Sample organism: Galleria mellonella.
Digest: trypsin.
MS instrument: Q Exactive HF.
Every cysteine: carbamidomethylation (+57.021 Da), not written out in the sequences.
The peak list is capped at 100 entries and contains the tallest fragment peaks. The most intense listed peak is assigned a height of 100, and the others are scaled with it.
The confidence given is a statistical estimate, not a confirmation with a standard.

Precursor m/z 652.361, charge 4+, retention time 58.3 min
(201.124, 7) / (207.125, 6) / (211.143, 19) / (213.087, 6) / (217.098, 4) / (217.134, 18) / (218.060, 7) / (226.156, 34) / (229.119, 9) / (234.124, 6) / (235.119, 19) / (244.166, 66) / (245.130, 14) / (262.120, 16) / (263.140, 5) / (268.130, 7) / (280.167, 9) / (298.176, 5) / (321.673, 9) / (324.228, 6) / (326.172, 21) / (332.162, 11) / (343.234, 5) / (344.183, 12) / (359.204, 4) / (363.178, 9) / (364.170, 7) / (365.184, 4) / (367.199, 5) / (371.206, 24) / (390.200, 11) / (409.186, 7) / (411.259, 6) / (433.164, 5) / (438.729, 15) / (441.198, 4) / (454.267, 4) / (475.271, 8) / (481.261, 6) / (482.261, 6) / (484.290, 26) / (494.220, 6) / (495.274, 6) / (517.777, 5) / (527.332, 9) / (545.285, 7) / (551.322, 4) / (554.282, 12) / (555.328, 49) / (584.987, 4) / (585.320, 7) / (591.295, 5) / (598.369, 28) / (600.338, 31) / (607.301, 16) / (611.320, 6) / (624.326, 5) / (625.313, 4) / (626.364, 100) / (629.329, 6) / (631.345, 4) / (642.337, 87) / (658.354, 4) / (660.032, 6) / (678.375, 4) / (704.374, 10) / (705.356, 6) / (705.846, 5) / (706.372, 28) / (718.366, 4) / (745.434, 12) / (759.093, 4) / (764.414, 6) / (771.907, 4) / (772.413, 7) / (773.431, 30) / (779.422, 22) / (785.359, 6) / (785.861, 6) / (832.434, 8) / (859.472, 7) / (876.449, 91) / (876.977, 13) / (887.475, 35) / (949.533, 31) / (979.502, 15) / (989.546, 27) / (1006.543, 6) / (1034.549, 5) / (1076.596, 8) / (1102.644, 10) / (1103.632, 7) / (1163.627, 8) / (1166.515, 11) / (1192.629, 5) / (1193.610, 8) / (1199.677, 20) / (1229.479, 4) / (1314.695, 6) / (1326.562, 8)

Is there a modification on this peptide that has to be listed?
Modifications to report: none.

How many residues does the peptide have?
Number of residues: 23.

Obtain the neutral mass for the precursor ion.
2605.415 Da [(m/z − 1.00728) × 4].

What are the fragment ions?
* 359.20 = y3 +SPR
* 545.29 = y4 +W
* 642.34 = y5 +P
* 321.67 = y5++
* 390.20 = y6++ +H
* 876.45 = y7 +P
* 438.73 = y7++
* 989.55 = y8 +L
* 495.27 = y8++
* 1199.68 = y10 +PI
* 600.34 = y10++
* 1314.70 = y11 +D
* 771.91 = y13++ +DI
* 876.98 = y15++ +PI
* 584.99 = y15+++
* 660.03 = y17+++ +PK
* 759.09 = y20+++ +PTV
* 245.13 = b2 +FP
* 332.16 = b3 +S
* 629.33 = b6 +PTV
* 704.37 = b13++
* 624.33 = y5-H2O
* 625.31 = y5-NH3
* 611.32 = b6-H2O
* 217.13 = a2
* 280.17 = int PTV-H2O
* 298.18 = int PTV
* 324.23 = int PIL
* 326.17 = int PID
* 441.20 = int DIDP
* 454.27 = int KPID
* 482.26 = int PSPTV
* 551.32 = int PKPID
* 554.28 = int PIDID
* 585.32 = y15+++ 13C
* 772.41 = y13++ 13C

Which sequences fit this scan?
* FPSPTVPKPIDIDPILPHPWSPR (high, 99%)
Probably mixed in: RVDLAAFNFCGCGWPQHMLVPK, 4+, precursor 651.57. Ions: y2 244.17, y3 343.23, b3 371.21, b4 484.29, b5 555.33, b6 626.36, b7 773.43, b8 887.48, y8 949.53, b9 1034.55, y10 1192.63